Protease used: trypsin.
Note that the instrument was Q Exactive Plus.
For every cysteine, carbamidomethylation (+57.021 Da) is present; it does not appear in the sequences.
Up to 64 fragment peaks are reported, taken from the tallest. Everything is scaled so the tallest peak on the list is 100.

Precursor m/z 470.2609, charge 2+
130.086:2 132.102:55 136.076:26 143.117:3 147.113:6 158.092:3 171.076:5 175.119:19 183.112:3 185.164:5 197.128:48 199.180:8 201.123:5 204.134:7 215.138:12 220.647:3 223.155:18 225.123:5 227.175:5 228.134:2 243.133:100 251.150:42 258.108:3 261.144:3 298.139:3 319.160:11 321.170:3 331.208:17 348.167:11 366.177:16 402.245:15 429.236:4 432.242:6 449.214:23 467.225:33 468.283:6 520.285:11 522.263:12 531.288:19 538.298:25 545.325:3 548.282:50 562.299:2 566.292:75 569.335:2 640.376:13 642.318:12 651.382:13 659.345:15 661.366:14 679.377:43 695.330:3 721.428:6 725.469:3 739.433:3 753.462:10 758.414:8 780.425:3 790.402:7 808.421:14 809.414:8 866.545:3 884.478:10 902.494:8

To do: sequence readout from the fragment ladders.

The precursor appears at m/z 470.2609 with charge 2+; its neutral mass is 938.507 Da.

b ladder as read from the N-terminus, with a proton (1.007) as the base:
b2 251.150: +250.143 = a gap that may be H + L/I (this step gives no order)
b3 366.177: +115.027 = D
b4 467.225: +101.048 = T
b5 566.292: +99.067 = V
b6 679.377: +113.085 = L/I
b7 808.421: +129.044 = E
The whole peptide (MH+ - H2O) lies 113.08 above the last b ion, matching L/I

That gives (250.143 Da)DTVLEL; these steps do not settle the rest. Each L may be isoleucine.

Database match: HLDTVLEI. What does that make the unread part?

HL weighs 250.143, for the gap of 250.143.
Total: 938.507 Da calculated, 938.507 Da from the precursor.

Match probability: 99%
Fragment matches:
y2-H2O: 243.13
b5: 566.29
y1: 132.10
b5-H2O: 548.28
b6: 679.38
b2: 251.15
b4: 467.23
a5: 538.30
b4-H2O: 449.21
a2: 223.16
b3: 366.18
b7: 808.42
b6-H2O: 661.37
a6: 651.38
b3-H2O: 348.17
b7-H2O: 790.40
internal-TV: 201.12
internal-LDTV: 429.24
y2: 261.14
internal-TV-H2O: 183.11
a7: 780.43